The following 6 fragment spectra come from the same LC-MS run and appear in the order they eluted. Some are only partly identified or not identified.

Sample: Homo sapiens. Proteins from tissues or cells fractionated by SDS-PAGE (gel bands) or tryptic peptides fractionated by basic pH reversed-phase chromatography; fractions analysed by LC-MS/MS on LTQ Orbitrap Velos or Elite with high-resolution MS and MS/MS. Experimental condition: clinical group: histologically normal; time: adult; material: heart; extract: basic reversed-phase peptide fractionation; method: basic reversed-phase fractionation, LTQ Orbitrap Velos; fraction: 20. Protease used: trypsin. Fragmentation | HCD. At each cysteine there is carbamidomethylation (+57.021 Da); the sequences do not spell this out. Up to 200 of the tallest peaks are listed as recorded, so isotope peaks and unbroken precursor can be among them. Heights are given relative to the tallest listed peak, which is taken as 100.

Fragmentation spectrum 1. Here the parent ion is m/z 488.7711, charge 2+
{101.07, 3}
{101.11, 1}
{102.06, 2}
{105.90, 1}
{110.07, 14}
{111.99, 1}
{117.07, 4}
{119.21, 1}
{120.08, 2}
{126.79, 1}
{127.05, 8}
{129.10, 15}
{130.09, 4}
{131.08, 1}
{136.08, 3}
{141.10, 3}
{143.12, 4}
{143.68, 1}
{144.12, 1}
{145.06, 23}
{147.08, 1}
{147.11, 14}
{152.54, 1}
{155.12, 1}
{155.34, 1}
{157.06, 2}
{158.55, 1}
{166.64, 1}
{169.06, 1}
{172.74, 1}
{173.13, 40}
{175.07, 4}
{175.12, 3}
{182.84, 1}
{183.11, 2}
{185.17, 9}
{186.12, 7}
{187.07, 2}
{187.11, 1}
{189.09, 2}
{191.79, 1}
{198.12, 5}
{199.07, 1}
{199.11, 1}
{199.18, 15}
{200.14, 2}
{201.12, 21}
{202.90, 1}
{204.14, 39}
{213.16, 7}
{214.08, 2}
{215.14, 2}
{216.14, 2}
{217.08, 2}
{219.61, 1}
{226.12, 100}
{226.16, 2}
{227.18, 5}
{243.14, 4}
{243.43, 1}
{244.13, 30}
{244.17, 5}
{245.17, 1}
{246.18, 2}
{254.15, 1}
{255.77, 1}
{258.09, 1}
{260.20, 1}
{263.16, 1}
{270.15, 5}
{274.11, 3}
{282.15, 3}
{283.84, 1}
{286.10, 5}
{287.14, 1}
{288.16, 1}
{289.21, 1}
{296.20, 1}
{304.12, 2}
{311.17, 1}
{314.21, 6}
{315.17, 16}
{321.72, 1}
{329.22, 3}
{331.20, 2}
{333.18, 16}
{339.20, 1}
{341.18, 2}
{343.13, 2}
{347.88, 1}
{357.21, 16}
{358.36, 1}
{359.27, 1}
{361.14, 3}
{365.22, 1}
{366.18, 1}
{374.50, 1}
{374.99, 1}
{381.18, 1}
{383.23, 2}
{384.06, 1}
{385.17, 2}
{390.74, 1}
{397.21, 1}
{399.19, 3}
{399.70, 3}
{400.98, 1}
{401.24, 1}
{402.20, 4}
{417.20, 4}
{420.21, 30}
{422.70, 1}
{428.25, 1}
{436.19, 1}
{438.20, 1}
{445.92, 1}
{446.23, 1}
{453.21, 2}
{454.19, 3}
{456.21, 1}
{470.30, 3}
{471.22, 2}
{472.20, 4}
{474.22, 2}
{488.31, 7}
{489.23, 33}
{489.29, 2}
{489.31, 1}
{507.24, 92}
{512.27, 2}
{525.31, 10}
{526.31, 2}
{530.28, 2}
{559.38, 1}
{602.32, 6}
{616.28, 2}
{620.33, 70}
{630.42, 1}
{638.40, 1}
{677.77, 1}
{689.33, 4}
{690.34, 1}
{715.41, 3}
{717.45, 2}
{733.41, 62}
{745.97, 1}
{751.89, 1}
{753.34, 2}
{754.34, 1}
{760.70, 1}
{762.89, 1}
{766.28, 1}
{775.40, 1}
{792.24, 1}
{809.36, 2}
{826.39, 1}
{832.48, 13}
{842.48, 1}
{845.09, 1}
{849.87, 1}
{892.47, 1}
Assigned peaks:
226.12 b2-H2O
507.24 y5
620.33 y6
733.41 y7
173.13 int(IS-CO)
204.14 y2
420.21 y4
244.13 b2
145.06 b1
201.12 int(IS)
315.17 y3-H2O
333.18 y3
357.21 b3
129.10 y1-H2O
199.18 int(LI-CO)
147.11 y1
832.48 y8
185.17 int(VL-CO)
186.12 y2-H2O
213.16 int(VL)
314.21 int(LIS)
602.32 y6-H2O
286.10 int(SSE-H2O)
227.18 int(LI)
270.15 int(ISS-H2O)
402.20 y4-H2O
130.09 y1-NH3
117.07 a1
417.20 int(ISSE)
175.07 int(SS)
361.14 int(SSEG)
470.30 b4
329.22 a3
715.41 y7-H2O
274.11 int(SEG)
157.06 int(SS-H2O)
216.14 a2
183.11 int(IS-H2O)
217.08 int(SE)
304.12 int(SSE)
187.07 int(EG)
102.06 Imm-E
189.09 int(SE-CO)
187.11 y2-NH3
288.16 int(ISS)
101.11 Imm-K
199.07 int(SE-H2O)
169.06 int(EG-H2O)
296.20 int(LIS-H2O)
147.08 int(SS-CO)
339.20 b3-H2O
Ranked matches: {"(carb)-TVLISSEGK": "confident, 99%"}
Elemental formula: C41H73N11O16
Cleavages seen: 8 of 8
Neutral mass: 975.528 Da
Order not shown by the fragments: none

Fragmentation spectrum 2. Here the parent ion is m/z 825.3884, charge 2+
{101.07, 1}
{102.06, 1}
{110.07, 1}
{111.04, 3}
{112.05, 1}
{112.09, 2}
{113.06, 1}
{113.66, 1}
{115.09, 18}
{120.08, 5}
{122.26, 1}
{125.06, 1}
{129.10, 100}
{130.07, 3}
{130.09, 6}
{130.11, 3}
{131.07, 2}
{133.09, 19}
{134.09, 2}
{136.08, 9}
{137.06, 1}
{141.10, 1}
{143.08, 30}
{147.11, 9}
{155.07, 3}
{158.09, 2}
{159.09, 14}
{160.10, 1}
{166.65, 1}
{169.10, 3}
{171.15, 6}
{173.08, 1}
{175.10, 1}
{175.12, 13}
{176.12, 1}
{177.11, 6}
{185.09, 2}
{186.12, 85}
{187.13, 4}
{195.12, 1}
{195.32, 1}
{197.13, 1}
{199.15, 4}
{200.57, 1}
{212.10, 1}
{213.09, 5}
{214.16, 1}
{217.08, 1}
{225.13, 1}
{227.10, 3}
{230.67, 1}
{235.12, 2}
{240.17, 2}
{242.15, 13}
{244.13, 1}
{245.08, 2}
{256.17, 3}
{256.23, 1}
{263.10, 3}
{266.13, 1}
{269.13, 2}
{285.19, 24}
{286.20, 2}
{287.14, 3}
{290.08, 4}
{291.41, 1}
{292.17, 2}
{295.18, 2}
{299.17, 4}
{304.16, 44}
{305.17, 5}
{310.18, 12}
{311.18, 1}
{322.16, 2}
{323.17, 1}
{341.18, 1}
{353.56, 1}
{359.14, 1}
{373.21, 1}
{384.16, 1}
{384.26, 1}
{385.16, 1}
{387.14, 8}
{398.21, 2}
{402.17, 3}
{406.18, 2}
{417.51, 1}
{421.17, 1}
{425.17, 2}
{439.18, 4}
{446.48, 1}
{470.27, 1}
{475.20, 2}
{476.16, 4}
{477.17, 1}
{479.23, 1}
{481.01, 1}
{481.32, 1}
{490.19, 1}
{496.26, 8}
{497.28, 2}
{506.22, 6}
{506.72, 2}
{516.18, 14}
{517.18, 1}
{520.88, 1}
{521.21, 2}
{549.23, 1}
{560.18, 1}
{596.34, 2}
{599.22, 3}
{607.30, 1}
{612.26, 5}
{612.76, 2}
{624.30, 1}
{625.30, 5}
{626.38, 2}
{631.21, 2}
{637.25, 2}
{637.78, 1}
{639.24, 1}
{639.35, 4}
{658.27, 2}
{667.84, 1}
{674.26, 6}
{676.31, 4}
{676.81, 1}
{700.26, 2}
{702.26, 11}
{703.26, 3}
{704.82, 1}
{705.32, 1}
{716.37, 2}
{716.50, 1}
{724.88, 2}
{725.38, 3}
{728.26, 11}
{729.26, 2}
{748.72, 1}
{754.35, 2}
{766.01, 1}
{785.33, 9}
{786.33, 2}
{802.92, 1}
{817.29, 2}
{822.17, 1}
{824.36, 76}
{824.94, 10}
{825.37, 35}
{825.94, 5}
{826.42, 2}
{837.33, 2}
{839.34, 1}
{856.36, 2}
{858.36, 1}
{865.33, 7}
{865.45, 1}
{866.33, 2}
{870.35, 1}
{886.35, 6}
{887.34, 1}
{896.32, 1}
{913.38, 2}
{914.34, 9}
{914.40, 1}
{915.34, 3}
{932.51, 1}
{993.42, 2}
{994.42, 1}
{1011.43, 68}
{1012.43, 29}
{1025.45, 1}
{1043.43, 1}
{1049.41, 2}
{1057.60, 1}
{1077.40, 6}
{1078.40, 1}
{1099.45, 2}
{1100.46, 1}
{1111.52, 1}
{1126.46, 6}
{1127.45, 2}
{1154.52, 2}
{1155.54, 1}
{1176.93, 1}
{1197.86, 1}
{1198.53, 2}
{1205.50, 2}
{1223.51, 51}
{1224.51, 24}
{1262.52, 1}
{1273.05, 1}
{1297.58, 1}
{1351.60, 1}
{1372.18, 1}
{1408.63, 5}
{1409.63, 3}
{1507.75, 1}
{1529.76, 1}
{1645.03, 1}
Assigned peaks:
129.10 y1-H2O
1011.43 y7
1223.51 y9
143.08 b1
1012.43 y7 13C
285.19 int(VGK)
1224.51 y9 13C
115.09 a1
516.18 int(PECE)
159.09 Imm-W
242.15 b2
310.18 y2
702.26 int(PECEW)
728.26 int(PDPECE)
136.08 Imm-Y
147.11 y1
785.33 y5
496.26 y3
387.14 int(PEC)
865.33 int(PECEWY)
1126.46 y8
506.22 y7^2+
130.09 y1-NH3
1408.63 y11
625.30 y4
612.26 y9^2+
299.17 b3
676.31 y10^2+
439.18 int(PDPE)
476.16 int(CEW)
639.35 b6
599.22 int(PDPEC)
130.11 y1-H2O 13C
1409.63 y11 13C
703.26 int(PECEW) 13C
1205.50 y9-H2O
786.33 y5 13C
729.26 int(PDPECE) 13C
993.42 y7-H2O
1154.52 b10
754.35 y12^2+
1127.45 y8 13C
506.72 y7^2+ 13C
286.20 int(VGK) 13C
398.21 int(GKPD)
612.76 y9^2+ 13C
292.17 y2-H2O
866.33 int(PECEWY) 13C
704.82 y11^2+
341.18 int(KPD)
214.16 a2
517.18 int(PECE) 13C
477.17 int(CEW) 13C
1351.60 y10
865.45 b8
676.81 y10^2+ 13C
705.32 y11^2+ 13C
160.10 Imm-W 13C
994.42 y7-H2O 13C
311.18 y2 13C
102.06 Imm-E
479.23 y3-NH3
Ranked matches: {"(carb)-VVGKPDPECEWYK": "confident, 99%"}
Elemental formula: C74H108N18O23S
Cleavages seen: 11 of 12
Neutral mass: 1648.762 Da
Order not shown by the fragments: P7-E8

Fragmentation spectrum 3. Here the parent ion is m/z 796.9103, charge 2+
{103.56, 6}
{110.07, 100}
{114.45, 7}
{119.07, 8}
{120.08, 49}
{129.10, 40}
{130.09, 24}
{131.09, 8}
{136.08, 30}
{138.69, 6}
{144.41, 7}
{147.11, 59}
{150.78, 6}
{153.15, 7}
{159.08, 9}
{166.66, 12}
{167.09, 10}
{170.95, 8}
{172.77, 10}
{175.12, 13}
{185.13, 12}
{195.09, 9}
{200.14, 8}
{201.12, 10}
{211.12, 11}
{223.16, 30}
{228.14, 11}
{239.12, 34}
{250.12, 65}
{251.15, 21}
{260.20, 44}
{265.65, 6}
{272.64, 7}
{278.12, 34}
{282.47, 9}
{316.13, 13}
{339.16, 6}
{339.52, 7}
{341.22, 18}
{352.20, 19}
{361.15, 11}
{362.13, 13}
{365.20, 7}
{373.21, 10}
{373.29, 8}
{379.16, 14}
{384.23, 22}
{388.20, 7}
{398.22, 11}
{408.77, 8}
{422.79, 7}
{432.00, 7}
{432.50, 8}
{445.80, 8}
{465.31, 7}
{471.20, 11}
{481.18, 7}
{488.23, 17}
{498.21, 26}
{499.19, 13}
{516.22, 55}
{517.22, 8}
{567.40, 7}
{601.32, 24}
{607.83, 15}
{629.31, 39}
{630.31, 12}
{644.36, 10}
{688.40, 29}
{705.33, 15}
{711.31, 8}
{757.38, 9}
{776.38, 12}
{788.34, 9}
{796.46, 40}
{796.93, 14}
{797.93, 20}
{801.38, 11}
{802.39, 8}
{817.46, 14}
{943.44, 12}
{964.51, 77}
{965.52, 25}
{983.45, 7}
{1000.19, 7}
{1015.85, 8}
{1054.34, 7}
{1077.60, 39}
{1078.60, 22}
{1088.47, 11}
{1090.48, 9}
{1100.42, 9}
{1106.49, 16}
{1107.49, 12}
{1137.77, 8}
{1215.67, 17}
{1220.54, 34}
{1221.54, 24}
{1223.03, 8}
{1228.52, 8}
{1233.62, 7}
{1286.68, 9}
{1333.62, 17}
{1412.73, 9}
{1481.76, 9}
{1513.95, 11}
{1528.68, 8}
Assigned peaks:
110.07 Imm-H
964.51 y8
250.12 a2
147.11 y1
516.22 b4
120.08 Imm-F
260.20 y2
129.10 y1-H2O
629.31 b5
1077.60 y9
278.12 b2
239.12 int(TH)
1220.54 b10
136.08 Imm-Y
223.16 int(HI-CO)
688.40 y6
498.21 b4-H2O
965.52 y8 13C
1221.54 b10 13C
601.32 a5
130.09 y1-NH3
1078.60 y9 13C
251.15 int(HI)
352.20 int(THI)
341.22 int(NLI)
1333.62 b11
488.23 a4
1106.49 b9
607.83 y10^2+
379.16 b3
316.13 int(SNN)
362.13 b3-NH3
1107.49 b9 13C
776.38 b6
630.31 b5 13C
228.14 int(NL)
398.22 int(HIF)
211.12 int(TH-CO)
361.15 b3-H2O
373.29 y3
517.22 b4 13C
200.14 int(NL-CO)
Ranked matches: {"NYTHIFESNNLIK": "confident, 99%"}
Elemental formula: C72H109N19O22
Cleavages seen: 10 of 12
Neutral mass: 1591.806 Da
Order not shown by the fragments: N1-Y2, S8-N9

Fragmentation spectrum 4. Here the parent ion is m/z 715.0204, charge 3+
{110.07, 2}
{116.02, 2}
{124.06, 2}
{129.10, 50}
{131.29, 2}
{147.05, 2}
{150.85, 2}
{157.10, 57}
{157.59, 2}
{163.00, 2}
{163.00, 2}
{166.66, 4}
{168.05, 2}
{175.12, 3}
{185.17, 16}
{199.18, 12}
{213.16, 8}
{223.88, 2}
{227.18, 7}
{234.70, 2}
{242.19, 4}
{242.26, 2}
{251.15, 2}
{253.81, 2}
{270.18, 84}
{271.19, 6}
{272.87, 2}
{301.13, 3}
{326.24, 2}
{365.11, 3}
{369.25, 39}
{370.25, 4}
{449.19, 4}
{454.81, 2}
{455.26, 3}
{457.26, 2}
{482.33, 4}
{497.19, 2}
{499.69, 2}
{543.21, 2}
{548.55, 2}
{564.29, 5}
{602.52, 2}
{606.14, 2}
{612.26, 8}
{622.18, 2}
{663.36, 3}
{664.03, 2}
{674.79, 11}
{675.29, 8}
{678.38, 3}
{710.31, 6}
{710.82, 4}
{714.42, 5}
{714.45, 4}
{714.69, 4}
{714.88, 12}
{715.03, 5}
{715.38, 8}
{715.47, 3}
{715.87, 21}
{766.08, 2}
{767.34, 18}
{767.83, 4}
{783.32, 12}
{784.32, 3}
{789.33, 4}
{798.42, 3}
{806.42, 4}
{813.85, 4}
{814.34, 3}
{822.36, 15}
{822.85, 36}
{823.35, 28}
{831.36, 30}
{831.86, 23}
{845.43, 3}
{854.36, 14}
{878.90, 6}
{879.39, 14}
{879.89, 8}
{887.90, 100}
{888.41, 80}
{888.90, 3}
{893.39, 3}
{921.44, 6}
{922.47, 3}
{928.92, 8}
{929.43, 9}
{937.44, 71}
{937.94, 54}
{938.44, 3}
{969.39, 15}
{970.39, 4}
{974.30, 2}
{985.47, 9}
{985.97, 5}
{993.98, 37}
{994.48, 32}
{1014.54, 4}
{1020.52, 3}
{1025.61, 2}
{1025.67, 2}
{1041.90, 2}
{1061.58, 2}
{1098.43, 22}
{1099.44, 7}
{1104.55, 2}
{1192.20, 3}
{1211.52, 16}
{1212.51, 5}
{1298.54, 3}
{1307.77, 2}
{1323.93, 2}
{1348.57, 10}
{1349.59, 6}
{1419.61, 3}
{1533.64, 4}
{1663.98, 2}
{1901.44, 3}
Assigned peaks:
887.90 y15^2+
270.18 b2
888.41 y15^2+ 13C
937.44 y16^2+
157.10 b1
937.94 y16^2+ 13C
129.10 a1
369.25 b3
993.98 y17^2+
822.85 y14-NH3^2+
994.48 y17^2+ 13C
831.36 y14^2+
823.35 y14-NH3^2+ 13C
831.86 y14^2+ 13C
1098.43 y9
767.34 y13^2+
1211.52 y10
185.17 int(LV-CO)
822.36 y14-H2O^2+
969.39 y8
854.36 y7
879.39 y15-NH3^2+
783.32 y6
674.79 y11^2+
1348.57 y11
929.43 y16-NH3^2+ 13C
985.47 y17-NH3^2+
675.29 y11^2+ 13C
213.16 int(LV)
879.89 y15-NH3^2+ 13C
928.92 y16-NH3^2+
612.26 y4
1099.44 y9 13C
710.31 y12^2+
1349.59 y11 13C
878.90 y15-H2O^2+
271.19 b2 13C
1212.51 y10 13C
985.97 y17-NH3^2+ 13C
449.19 y3
242.19 a2
710.82 y12^2+ 13C
767.83 y13^2+ 13C
970.39 y8 13C
482.33 b4
370.25 b3 13C
1419.61 y12
175.12 y1
455.26 int(VIQN)
784.32 y6 13C
938.44 y16^2+ 13C2
110.07 Imm-H
326.24 int(LVI)
251.15 int(HL)
Ranked matches: {"(carb)-ILVIQNAHLEDAGNYNCR": "confident, 99%"}
Elemental formula: C90H143N29O30S
Cleavages seen: 15 of 17
Neutral mass: 2142.039 Da
Order not shown by the fragments: G13-N14, N16-C17

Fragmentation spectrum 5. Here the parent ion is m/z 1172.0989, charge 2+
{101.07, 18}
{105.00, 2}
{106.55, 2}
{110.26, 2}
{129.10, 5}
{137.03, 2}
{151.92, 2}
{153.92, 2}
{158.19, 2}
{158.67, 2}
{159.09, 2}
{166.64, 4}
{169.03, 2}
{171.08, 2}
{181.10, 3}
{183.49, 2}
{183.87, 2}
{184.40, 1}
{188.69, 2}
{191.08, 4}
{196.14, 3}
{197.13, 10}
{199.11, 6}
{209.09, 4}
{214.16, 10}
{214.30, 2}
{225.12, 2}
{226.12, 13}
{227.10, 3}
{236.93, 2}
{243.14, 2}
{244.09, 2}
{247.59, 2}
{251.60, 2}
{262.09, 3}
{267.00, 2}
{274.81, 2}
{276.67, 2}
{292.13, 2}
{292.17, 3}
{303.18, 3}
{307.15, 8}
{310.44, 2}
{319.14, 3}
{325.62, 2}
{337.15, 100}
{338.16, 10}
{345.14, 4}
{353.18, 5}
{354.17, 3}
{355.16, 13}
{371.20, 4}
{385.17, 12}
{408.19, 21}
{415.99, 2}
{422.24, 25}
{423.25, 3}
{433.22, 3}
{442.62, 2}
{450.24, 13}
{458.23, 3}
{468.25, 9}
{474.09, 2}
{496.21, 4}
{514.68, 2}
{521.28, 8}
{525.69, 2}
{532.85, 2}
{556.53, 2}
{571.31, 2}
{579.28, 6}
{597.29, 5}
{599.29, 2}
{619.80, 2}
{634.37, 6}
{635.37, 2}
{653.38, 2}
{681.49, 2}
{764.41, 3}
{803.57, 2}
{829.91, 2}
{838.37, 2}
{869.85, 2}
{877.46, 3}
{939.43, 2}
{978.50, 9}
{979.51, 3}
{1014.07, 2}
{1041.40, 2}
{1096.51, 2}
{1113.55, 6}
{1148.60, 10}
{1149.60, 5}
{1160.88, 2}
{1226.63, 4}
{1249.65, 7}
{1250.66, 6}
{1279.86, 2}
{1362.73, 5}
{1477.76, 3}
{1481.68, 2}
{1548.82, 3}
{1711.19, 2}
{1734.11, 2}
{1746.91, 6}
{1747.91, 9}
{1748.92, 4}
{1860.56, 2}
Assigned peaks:
337.15 b3-H2O
408.19 y3
101.07 Imm-Q
226.12 int(PQ)
450.24 b4-H2O
355.16 b3
385.17 int(PTAD)
338.16 b3-H2O 13C
1148.60 y10
978.50 y8
468.25 b4
1747.91 y16 13C
307.15 y2
521.28 y4
1249.65 y11
1746.91 y16
579.28 b5-H2O
1250.66 y11 13C
634.37 y5
199.11 a2
129.10 y1-H2O
353.18 int(QIE-H2O)
597.29 b5
1149.60 y10 13C
1362.73 y12
209.09 b2-H2O
1748.92 y16 13C2
371.20 int(QIE)
345.14 int(TNQ(deam))
1477.76 y13
458.23 int(ITNQ(deam))
979.51 y8 13C
262.09 int(TC)
877.46 y7
227.10 b2
635.37 y5 13C
243.14 int(IE)
244.09 int(NQ(deam))
225.12 int(IE-H2O)
Ranked matches: {"EPQIEPTADLTGITNQ(deam)LITCK": "possible, 50%", "EPQIEPTADLTGITN(deam)QLITCK": "possible, 50%"}
Positional isomers that this scan does not fully resolve.
Neutral mass: 2342.183 Da

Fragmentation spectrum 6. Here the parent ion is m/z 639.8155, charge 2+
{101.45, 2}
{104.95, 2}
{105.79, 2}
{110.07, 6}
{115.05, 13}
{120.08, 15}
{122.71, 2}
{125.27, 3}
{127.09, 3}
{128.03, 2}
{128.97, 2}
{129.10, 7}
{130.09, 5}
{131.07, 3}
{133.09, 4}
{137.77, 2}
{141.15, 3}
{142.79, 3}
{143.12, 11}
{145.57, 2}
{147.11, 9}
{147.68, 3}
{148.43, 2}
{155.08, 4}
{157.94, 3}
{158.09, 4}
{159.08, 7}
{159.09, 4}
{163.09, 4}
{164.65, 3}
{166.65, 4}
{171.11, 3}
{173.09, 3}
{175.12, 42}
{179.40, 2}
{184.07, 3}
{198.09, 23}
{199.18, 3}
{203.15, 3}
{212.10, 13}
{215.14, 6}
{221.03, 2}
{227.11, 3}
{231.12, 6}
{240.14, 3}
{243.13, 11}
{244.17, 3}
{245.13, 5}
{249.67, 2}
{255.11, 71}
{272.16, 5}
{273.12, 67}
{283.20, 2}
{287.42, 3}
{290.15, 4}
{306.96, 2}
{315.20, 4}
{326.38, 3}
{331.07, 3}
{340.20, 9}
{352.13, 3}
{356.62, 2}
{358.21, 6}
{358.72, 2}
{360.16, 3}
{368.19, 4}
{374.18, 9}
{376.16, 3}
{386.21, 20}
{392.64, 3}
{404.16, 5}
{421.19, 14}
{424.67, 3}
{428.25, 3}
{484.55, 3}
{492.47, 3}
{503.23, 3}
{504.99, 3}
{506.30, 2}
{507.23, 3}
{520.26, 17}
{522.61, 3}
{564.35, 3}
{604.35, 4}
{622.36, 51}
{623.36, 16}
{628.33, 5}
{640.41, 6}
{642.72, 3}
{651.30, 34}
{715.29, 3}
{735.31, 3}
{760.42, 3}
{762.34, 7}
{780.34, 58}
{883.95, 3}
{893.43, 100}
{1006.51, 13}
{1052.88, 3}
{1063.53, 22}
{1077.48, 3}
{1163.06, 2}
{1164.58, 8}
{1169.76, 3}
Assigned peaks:
893.43 y7
255.11 b3-H2O
273.12 b3
780.34 y6
175.12 y1
651.30 y5
198.09 b2-H2O
1063.53 y9
386.21 b4
520.26 y4
421.19 y3
115.05 b1
1006.51 y8
243.13 int(IE)
143.12 int(GI-CO)
374.18 int(IEM)
1164.58 y10
762.34 y6-H2O
159.08 int(TG)
358.21 a4
231.12 int(MV)
215.14 int(IE-CO)
628.33 b6
404.16 y3-NH3
272.16 int(TGI)
368.19 b4-H2O
290.15 y2
158.09 y1-NH3
503.23 y4-NH3
171.11 int(GI)
360.16 int(EMV)
Ranked matches: {"(carb)-ATGIIEMVMDR": "confident, 99%"}
Elemental formula: C52H91N15O18S2
Cleavages seen: 10 of 10
Neutral mass: 1277.616 Da
Order not shown by the fragments: none